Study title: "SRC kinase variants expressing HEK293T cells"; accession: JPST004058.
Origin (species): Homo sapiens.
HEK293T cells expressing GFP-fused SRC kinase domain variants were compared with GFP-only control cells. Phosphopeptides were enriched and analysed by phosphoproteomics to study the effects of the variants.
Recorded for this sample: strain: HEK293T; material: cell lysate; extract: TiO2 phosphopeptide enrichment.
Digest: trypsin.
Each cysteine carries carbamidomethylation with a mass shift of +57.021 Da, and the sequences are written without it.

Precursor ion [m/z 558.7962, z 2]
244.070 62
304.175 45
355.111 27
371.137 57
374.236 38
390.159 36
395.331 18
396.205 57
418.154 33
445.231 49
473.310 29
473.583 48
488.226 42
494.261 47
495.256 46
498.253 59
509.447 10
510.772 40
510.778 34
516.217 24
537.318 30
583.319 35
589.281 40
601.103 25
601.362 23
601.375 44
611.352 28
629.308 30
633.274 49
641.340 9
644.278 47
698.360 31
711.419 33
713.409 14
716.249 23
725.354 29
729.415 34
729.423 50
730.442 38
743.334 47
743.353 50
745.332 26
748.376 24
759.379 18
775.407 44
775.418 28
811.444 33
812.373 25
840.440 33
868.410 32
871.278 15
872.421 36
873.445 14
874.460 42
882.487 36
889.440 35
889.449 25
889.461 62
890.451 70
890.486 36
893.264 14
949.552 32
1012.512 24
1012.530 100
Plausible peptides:
#1 NICQQVNIK	almost certain, 99%
Monoisotopic mass: 1115.5757 Da
Matched intensity: 22%
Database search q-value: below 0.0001
Protein: Eukaryotic translation initiation factor 3 subunit A (EIF3A, Q14152)
Location: 76-84
Taxon: Homo sapiens
Residues the ladder does not order: N1-I2, N7-K9
Assigned peaks:
- 371.137: b3-NH3
- 374.236: y3
- 445.231: y7++
- 473.310: y4
- 488.226: a4
- 516.217: b4
- 601.362: y5
- 644.278: b5
- 729.423: y6
- 743.353: b6
- 872.421: y7-NH3
- 889.461: y7